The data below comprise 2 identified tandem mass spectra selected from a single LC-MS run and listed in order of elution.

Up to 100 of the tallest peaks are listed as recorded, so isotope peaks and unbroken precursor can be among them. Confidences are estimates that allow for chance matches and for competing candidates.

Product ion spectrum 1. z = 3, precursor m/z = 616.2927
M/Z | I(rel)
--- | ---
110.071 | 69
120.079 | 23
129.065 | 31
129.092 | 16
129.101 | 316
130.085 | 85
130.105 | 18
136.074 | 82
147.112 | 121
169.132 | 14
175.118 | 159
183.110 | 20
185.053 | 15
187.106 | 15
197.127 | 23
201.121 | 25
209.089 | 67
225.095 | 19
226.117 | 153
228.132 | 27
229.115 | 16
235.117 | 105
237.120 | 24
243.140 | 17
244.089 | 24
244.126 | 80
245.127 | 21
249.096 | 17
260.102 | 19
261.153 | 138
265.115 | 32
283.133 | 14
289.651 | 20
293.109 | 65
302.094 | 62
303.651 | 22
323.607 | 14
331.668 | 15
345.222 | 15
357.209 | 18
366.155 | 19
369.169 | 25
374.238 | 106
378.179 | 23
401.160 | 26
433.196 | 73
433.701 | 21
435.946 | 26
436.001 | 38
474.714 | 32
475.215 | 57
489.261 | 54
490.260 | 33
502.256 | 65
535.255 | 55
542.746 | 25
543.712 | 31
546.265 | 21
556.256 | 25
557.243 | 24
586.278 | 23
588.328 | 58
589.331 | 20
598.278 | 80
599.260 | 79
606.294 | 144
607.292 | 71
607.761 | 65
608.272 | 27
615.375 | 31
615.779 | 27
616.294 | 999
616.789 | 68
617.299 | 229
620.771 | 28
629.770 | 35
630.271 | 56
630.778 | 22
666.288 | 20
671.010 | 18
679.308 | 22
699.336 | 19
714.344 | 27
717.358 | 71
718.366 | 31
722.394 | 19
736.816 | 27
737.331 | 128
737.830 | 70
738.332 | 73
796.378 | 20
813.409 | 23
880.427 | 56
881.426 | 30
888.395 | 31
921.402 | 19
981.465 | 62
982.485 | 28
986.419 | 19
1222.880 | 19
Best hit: AGDKPHMQTYEVDLNK selected as M+1, probability 90%
Fragment ions:
* 110.071 = imm(H)
* 129.065 = b2
* 129.101 = y1-H2O
* 130.085 = y1-NH3
* 130.105 = y1-H2O isotope
* 136.074 = imm(Y)
* 147.112 = y1
* 201.121 = int(EV-CO)
* 226.117 = b5-H2O²⁺
* 228.132 = int(LN)
* 229.115 = int(EV)
* 235.117 = b5²⁺
* 237.120 = int(TY-CO)
* 243.140 = y2-H2O
* 244.089 = b3
* 244.126 = y2-NH3
* 245.127 = y2-NH3 isotope
* 260.102 = int(MQ)
* 261.153 = y2
* 265.115 = int(TY)
* 293.109 = int(YE)
* 303.651 = b6²⁺
* 357.209 = y3-NH3
* 366.155 = int(PHM)
* 369.169 = b7²⁺
* 374.238 = y3
* 433.196 = b8²⁺
* 433.701 = b8²⁺ isotope
* 474.714 = b9-H2O²⁺
* 475.215 = b9-NH3²⁺
* 489.261 = y4
* 490.260 = y4 isotope
* 546.265 = y9-H2O²⁺
* 556.256 = b10-H2O²⁺
* 588.328 = y5
* 589.331 = y5 isotope
* 606.294 = b6
* 607.292 = b6 isotope
* 620.771 = b11-H2O²⁺
* 629.770 = b11²⁺
* 630.271 = b11²⁺ isotope
* 630.778 = b11²⁺ 2nd isotope
* 679.308 = b12²⁺
* 717.358 = y6
* 718.366 = y6 isotope
* 736.816 = b13²⁺
* 737.331 = b7
* 738.332 = b7 isotope
* 880.427 = y7
* 881.426 = y7 isotope
* 981.465 = y8

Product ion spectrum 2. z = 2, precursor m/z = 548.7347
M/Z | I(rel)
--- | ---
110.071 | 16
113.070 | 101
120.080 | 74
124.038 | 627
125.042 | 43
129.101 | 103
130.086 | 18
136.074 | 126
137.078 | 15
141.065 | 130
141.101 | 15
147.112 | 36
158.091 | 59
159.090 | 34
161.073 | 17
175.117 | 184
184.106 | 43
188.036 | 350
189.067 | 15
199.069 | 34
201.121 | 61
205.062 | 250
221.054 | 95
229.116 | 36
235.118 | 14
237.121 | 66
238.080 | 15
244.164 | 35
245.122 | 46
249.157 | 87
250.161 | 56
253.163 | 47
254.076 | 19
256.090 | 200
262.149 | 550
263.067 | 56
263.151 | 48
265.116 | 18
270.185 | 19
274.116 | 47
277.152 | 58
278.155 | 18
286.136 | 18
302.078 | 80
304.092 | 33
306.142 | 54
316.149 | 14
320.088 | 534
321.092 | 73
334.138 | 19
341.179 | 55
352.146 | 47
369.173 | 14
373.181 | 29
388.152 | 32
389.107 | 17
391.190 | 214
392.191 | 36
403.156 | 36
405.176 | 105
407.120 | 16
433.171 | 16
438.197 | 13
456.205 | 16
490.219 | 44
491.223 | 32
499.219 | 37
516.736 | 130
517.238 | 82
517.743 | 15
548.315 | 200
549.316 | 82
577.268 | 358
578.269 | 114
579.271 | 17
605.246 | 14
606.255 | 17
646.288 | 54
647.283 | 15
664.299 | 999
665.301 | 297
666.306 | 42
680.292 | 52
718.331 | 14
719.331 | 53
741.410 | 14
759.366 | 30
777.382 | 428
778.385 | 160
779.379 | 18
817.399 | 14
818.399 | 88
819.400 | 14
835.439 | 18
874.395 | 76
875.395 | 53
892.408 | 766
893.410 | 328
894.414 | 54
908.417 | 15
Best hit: GM(ox)DLSWESR, probability 99%
Fragment ions:
* 141.065 = b2-CH4SO
* 158.091 = y1-NH3
* 159.090 = imm(W)
* 175.117 = y1
* 201.121 = int(LS)
* 205.062 = b2
* 229.116 = int(DL)
* 245.122 = y2-NH3
* 256.090 = b3-CH4SO
* 262.149 = y2
* 263.067 = int(M(ox)D)
* 263.151 = y2 isotope
* 274.116 = int(SW)
* 302.078 = b3-H2O
* 316.149 = int(DLS)
* 320.088 = b3
* 321.092 = b3 isotope
* 369.173 = b4-CH4SO
* 373.181 = y3-H2O
* 391.190 = y3
* 392.191 = y3 isotope
* 403.156 = int(SWE)
* 405.176 = a4
* 433.171 = b4
* 438.197 = y7-NH3²⁺
* 456.205 = b5-CH4SO
* 516.736 = parent-CH4SO²⁺
* 517.238 = parent-CH4SO²⁺ isotope
* 517.743 = parent-CH4SO²⁺ 2nd isotope
* 577.268 = y4
* 578.269 = y4 isotope
* 579.271 = y4 2nd isotope
* 646.288 = y5-H2O
* 664.299 = y5
* 665.301 = y5 isotope
* 666.306 = y5 2nd isotope
* 759.366 = y6-H2O
* 777.382 = y6
* 778.385 = y6 isotope
* 874.395 = y7-H2O
* 875.395 = y7-H2O isotope
* 892.408 = y7
* 893.410 = y7 isotope
* 894.414 = y7 2nd isotope

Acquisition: The sample under study is from Homo sapiens. Proteolysis: trypsin. Ions fragmented via HCD.